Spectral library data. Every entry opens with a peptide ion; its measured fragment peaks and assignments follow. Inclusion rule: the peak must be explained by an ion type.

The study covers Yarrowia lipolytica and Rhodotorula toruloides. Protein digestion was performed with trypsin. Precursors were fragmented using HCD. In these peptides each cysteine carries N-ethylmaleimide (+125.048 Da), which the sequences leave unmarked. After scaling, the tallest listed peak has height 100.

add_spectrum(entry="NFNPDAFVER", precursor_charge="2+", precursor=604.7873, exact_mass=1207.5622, peak_list=[(120.080, 22, "imm(F)"), (175.117, 11, "y1"), (234.122, 35, "a2"), (245.092, 7, "b2-NH3"), (262.117, 35, "b2"), (376.161, 12, "b3"), (417.208, 12, "y7²⁺"), (532.285, 8, "y4-H2O"), (621.337, 22, "y5"), (718.358, 8, "y6-H2O"), (736.368, 9, "y6"), (833.413, 100, "y7"), (947.456, 43, "y8")])
Conf.: 99%